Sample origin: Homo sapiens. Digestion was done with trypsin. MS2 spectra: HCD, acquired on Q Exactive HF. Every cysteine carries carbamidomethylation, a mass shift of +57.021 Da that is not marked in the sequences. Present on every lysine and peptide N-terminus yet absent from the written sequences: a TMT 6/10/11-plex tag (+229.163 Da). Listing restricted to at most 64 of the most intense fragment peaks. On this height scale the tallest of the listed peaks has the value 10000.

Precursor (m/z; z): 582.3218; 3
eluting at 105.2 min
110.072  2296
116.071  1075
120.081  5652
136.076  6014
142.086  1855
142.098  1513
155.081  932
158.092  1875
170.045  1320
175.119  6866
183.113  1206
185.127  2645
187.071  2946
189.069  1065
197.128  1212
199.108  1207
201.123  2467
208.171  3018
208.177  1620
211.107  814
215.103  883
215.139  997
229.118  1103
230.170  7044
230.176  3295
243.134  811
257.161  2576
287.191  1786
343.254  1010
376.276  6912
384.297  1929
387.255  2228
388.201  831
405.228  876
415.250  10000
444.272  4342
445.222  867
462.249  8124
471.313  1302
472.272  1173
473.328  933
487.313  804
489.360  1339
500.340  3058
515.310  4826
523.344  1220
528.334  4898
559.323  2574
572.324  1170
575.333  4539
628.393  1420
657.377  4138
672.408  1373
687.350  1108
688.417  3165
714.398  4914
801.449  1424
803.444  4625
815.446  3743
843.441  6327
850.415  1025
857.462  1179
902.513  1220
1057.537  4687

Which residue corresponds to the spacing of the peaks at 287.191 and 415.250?
The step is 128.059; glutamine (Q) has residue mass 128.059 and matches it.

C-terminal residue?
Arginine, symbol R.

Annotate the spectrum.
158.092	y1-NH3
175.119	y1
187.071	internal-EG
189.069	internal-GM
201.123	internal-EV-CO
211.107	internal-EV-H2O
215.103	internal-VD
215.139	internal-IE-CO
229.118	internal-EV
230.170	intact tag
243.134	internal-IE
257.161	y2-NH3
287.191	b1
387.255	a2
388.201	y3-NH3
405.228	y3
415.250	b2
445.222	y4-NH3
462.249	y4
500.340	a3
528.334	b3
575.333	y5
657.377	b4
688.417	y6
714.398	b5
803.444	y7
815.446	a6
843.441	b6
902.513	y8
1057.537	b8

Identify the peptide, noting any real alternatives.
  GQIEGEVDLIGMVR (very strong, 99%)

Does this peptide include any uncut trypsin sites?
None present.

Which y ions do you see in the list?
y1, y3, y4, y5, y6, y7 and y8.